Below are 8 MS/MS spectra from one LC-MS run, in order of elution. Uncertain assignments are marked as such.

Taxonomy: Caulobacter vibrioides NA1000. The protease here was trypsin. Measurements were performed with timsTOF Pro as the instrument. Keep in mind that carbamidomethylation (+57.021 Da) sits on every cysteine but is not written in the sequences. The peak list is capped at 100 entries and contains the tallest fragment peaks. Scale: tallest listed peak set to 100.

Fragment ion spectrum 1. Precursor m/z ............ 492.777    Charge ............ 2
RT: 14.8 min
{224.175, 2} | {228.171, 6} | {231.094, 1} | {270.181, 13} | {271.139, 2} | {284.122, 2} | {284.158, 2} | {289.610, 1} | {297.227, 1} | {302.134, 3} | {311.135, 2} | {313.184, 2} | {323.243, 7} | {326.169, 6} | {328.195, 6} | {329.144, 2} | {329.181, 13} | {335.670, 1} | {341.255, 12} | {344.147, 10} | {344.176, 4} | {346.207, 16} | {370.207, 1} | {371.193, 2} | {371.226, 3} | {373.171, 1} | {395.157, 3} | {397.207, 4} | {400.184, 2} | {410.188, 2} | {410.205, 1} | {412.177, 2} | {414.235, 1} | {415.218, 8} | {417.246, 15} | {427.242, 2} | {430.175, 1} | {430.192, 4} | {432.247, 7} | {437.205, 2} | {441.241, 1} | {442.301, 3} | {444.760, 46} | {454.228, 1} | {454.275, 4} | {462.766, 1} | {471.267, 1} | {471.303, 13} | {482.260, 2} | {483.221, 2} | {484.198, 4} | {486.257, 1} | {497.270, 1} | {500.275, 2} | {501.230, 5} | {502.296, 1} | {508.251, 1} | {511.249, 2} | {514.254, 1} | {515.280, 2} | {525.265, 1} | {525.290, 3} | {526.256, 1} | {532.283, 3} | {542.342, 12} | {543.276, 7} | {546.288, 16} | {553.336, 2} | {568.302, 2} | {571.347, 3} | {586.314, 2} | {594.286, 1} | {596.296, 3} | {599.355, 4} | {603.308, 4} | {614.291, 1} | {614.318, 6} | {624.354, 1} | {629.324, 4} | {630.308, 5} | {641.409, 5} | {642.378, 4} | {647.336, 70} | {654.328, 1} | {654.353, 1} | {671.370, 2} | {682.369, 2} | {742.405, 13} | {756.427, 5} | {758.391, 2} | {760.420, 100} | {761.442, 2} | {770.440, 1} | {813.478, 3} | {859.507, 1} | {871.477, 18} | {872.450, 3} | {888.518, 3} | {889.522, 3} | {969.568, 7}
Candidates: {"LDDVAPAKR": 0.90}
Elemental formula: C42H73N13O14
Share of listed intensity explained: 12%
Bond coverage: 5 of 8
Protein's organism: Caulobacter vibrioides
Stretches of unproven order: P6-R9
Peak identities: {"b3": 344.147, "y7-NH3++": 370.207, "b8-NH3++": 397.207, "y4-NH3": 454.275, "y4": 471.303, "a5": 486.257, "b5": 514.254, "y5": 542.342, "y6": 641.409, "y7": 756.427, "y8": 871.477}

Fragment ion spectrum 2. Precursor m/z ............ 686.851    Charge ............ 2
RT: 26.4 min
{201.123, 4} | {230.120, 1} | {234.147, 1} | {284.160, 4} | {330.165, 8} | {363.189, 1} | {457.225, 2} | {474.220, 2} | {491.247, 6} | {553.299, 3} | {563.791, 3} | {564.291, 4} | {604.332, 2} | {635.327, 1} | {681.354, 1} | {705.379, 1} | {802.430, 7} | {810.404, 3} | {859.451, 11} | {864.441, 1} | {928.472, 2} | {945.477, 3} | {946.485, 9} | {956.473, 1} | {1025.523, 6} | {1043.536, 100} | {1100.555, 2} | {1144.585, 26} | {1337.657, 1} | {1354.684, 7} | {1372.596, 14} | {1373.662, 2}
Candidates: {"DLTPSGPTIQESK": 0.99}
Elemental formula: C58H97N15O23
Share of listed intensity explained: 82%
Bond coverage: 10 of 12
Protein's organism: Caulobacter vibrioides
Stretches of unproven order: D1-L2, S12-K13
Peak identities: {"a2": 201.123, "y2": 234.147, "b3": 330.165, "y3": 363.189, "y4-NH3": 474.220, "y4": 491.247, "internal PSGPTI": 553.299, "y11-H2O++": 563.791, "y11-H2O++ 13C": 564.291, "y5": 604.332, "y6": 705.379, "y7": 802.430, "y8": 859.451, "b9-H2O": 864.441, "y9-H2O": 928.472, "y9": 946.485, "y10-H2O": 1025.523, "y10": 1043.536, "y11": 1144.585}

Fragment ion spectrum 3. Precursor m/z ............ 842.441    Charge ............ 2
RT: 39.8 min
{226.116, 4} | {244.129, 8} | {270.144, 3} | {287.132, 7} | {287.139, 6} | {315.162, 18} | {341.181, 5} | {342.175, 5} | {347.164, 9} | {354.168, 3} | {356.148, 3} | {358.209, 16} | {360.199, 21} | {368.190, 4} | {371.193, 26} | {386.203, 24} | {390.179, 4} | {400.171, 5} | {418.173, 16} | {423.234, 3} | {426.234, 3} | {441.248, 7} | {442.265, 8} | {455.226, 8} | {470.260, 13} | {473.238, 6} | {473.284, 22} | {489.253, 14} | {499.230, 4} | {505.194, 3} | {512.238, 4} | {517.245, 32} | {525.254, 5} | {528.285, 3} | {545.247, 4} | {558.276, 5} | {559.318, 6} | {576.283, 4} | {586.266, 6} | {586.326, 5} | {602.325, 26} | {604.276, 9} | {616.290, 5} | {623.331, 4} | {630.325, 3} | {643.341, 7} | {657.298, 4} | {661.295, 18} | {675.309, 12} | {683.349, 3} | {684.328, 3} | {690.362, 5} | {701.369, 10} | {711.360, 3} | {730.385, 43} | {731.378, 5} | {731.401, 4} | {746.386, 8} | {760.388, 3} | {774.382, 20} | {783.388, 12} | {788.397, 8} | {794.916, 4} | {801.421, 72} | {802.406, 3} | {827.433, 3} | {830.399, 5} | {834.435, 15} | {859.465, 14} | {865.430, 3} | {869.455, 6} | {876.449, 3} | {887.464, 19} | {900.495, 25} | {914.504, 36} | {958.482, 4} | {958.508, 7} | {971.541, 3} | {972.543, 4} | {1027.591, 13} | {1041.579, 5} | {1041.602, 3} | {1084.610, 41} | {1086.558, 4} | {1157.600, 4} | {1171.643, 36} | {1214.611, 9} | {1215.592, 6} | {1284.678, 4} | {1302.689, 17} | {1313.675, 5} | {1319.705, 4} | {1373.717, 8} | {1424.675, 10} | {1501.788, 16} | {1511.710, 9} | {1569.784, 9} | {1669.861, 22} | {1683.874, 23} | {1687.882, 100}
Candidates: {"IEQVGGEAPLMVLGDR": 0.90}
Elemental formula: C72H122N20O24S
Share of listed intensity explained: 13%
Bond coverage: 8 of 15
Protein's organism: Caulobacter vibrioides
Stretches of unproven order: I1-Q3, G6-E7, P9-L10, V12-L13, G14-R16
Peak identities: {"y3": 347.164, "b3-NH3": 354.168, "b3": 371.193, "a4": 442.265, "b4": 470.260, "y5": 559.318, "y6": 690.362, "y8": 900.495, "y9": 971.541, "y9 13C": 972.543, "y11": 1157.600, "y12": 1214.611, "y13": 1313.675, "b13-H2O": 1319.705, "prec": 1683.874}

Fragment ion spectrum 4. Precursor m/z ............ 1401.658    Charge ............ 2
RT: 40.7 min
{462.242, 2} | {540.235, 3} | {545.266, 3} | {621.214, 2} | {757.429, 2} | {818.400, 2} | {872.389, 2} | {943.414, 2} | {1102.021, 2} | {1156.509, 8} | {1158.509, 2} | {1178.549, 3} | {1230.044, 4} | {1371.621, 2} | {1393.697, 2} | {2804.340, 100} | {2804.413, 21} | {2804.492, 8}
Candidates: {"AGGLSVDAFKPVVSGFDPDAPDDSDPAR": 0.60, "anything else": 0.40}
Peak identities: {"y5": 545.266, "b9": 818.400, "y8": 872.389, "y9": 943.414, "y21++": 1102.021}

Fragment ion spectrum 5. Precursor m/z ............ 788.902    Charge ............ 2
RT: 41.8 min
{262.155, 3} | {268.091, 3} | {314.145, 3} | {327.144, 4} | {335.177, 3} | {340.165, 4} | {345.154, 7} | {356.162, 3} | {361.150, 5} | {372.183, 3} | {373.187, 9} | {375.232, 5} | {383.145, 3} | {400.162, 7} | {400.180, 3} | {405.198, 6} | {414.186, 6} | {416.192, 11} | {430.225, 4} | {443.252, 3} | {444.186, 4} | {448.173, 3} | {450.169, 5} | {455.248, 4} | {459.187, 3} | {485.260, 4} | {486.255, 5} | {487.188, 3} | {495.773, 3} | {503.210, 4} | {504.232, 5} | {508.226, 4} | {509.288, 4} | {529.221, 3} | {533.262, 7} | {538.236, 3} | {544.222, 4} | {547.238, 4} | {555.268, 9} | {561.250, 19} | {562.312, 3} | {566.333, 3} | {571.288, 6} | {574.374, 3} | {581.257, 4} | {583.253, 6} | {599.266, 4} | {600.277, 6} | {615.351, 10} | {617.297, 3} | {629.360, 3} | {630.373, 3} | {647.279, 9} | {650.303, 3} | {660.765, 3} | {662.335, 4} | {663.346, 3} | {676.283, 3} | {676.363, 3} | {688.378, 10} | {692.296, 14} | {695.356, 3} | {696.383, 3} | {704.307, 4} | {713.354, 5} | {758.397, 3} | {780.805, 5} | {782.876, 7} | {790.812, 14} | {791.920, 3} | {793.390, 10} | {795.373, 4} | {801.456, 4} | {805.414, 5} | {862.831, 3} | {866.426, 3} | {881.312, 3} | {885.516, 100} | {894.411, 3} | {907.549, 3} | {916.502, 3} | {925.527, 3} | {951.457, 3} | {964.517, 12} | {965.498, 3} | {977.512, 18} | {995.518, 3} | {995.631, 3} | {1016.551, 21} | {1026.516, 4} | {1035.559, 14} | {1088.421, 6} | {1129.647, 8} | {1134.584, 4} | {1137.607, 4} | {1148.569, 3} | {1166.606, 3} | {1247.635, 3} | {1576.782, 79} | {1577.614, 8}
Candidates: {"TPMNGVLAMTDALSR": 0.80, "anything else": 0.20}
Peak identities: {"y2": 262.155, "y3": 375.232, "a4": 416.192, "b4": 444.186, "b6-NH3": 583.253, "b6": 600.277, "y6": 662.335, "b7-H2O": 695.356, "b7": 713.354, "y7": 793.390, "y9": 977.512, "y12": 1247.635}

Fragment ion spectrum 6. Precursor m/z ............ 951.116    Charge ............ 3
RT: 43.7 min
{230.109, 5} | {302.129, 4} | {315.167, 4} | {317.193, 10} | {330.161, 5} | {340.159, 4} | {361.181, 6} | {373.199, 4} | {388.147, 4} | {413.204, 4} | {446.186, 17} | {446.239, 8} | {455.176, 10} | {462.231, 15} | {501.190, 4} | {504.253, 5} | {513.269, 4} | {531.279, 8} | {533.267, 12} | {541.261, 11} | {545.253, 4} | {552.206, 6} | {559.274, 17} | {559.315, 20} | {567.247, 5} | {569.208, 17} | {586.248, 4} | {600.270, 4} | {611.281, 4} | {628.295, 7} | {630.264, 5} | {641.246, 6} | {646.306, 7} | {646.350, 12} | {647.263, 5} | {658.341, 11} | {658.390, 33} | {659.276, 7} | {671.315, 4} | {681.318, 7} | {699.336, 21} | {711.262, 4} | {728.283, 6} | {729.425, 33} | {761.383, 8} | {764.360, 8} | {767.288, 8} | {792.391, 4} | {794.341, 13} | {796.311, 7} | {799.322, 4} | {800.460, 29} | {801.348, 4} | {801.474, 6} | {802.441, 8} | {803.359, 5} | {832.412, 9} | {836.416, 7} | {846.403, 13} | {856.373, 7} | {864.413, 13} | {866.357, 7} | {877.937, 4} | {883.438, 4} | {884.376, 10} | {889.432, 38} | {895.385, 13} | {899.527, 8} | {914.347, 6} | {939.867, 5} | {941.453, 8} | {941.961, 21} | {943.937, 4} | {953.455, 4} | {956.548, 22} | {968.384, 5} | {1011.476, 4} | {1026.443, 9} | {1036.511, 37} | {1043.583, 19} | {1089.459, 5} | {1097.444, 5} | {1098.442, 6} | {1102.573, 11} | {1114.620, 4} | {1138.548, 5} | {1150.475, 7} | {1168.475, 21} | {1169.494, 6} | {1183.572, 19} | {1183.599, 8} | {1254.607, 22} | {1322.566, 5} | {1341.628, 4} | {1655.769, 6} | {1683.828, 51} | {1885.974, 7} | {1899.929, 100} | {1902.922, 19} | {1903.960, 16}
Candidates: {"VSDVMDFTSDAPGANDDASGVAAVIEAAR": 0.90}
Elemental formula: C118H187N33O47S
Share of listed intensity explained: 30%
Bond coverage: 17 of 28
Protein's organism: Caulobacter vibrioides
Stretches of unproven order: V1-D3, V4-D6, S9-D10, P12-G13, A14-D17, A27-R29
Peak identities: {"b3": 302.129, "internal ASGV": 315.167, "y3": 317.193, "internal PGAN": 340.159, "y4": 446.239, "y5": 559.315, "b6": 647.263, "y6": 658.390, "y7": 729.425, "b7": 794.341, "y8": 800.460, "y19++": 877.937, "b8": 895.385, "y9": 899.527, "y10": 956.548, "y11": 1043.583, "b10": 1097.444, "b10 13C": 1098.442, "y12": 1114.620, "b11-H2O": 1150.475, "b11": 1168.475, "b13": 1322.566, "y18": 1683.828}
Apparently also in the isolation window: TQTDLSAFFGADLATADR/2 at m/z 950.46, with y3 361.181, b4 446.186, y4 462.231, y5 533.267, b5 559.274, b6 646.306, y6 646.350, y7 761.383, y8 832.412, b8 864.413, y9 889.432, b9 1011.476, y10 1036.511, y11 1183.572, y12 1254.607

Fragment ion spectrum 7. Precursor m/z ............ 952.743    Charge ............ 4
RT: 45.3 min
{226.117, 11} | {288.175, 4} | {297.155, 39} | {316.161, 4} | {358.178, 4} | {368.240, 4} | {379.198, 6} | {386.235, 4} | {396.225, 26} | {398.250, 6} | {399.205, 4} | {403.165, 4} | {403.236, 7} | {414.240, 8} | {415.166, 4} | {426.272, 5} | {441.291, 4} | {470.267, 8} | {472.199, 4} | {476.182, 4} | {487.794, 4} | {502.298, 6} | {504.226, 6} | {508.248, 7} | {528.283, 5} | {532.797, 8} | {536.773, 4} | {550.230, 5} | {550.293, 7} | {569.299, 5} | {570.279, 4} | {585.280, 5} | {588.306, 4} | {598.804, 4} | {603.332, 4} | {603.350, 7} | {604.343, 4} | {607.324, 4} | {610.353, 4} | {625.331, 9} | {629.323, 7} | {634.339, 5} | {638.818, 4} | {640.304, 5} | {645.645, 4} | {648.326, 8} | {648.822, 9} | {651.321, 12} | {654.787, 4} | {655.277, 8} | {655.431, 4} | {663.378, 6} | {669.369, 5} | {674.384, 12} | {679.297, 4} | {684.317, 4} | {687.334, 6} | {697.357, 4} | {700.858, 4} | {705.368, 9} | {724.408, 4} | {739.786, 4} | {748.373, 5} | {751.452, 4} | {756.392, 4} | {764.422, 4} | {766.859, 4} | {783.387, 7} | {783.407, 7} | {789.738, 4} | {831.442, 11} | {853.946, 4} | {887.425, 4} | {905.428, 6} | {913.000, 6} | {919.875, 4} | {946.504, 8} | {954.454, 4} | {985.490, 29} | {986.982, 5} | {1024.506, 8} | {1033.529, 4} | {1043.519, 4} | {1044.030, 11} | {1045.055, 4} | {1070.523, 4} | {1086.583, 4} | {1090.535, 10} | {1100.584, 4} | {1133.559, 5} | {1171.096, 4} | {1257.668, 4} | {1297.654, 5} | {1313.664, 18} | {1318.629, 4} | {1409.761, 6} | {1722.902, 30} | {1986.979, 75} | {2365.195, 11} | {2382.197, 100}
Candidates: {"ASGVVNTENLLNTLPQAVPGITSNVNNGSNGTATVDLR": 0.90}
Elemental formula: C159H267N49O59
Share of listed intensity explained: 52%
Bond coverage: 16 of 37
Protein's organism: Caulobacter vibrioides
Stretches of unproven order: A1-V5, E8-L10, L11-T13, P15-A17, P19-V25, N30-T32, D36-R38
Peak identities: {"internal PQ": 226.117, "b4-H2O": 297.155, "b5-H2O": 396.225, "y3": 403.236, "b5": 414.240, "y4": 502.298, "b6": 528.283, "y11-H2O++": 536.773, "y5": 603.350, "b7": 629.323, "y6": 674.384, "y9": 946.504, "b10": 985.490, "y10": 1033.529, "y21++": 1043.519, "y22-NH3++": 1070.523, "y11": 1090.535, "b13": 1313.664, "y13": 1318.629, "b17": 1722.902, "y20": 1986.979, "y24-NH3": 2365.195, "y24": 2382.197}

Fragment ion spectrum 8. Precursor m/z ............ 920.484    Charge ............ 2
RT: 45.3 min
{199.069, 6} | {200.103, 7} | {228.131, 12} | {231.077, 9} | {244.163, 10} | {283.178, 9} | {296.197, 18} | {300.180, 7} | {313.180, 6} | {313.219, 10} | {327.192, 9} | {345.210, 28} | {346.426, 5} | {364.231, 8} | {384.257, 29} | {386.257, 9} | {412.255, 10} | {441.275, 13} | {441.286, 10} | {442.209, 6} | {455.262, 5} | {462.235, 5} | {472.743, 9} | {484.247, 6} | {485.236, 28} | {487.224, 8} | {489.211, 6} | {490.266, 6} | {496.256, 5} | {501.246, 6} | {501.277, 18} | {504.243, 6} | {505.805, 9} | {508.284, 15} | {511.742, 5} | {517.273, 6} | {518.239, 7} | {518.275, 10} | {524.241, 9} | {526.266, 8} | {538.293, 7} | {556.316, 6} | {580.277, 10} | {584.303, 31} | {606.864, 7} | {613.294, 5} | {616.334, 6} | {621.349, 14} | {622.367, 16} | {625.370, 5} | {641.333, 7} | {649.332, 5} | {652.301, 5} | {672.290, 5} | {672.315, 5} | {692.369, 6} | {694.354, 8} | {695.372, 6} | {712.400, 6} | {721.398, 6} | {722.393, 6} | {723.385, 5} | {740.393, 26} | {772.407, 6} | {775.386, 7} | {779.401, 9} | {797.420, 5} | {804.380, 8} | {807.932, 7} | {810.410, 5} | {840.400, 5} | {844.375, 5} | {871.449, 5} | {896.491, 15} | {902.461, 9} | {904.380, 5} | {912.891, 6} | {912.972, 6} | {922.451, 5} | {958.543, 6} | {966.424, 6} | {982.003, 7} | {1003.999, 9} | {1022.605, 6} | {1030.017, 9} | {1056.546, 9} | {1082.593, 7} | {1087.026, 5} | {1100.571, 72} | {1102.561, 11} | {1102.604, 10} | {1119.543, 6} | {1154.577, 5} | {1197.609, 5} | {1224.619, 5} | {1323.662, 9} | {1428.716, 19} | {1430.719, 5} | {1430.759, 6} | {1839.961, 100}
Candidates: {"VGAALGDGVGFFQLYTPK": 0.99}
Elemental formula: C87H130N20O24
Share of listed intensity explained: 39%
Bond coverage: 11 of 17
Protein's organism: Caulobacter vibrioides
Stretches of unproven order: V1-A3, A4-L5, G6-D7, F12-Q13, P17-K18
Peak identities: {"internal GAA": 200.103, "b3": 228.131, "y2": 244.163, "y3": 345.210, "b5": 412.255, "y4-H2O": 490.266, "y4": 508.284, "b7": 584.303, "y5": 621.349, "b8": 641.333, "a9": 712.400, "b9-H2O": 722.393, "b9": 740.393, "b10-H2O": 779.401, "b10": 797.420, "y7": 896.491, "y9": 1100.571, "y13": 1428.716, "prec": 1839.961}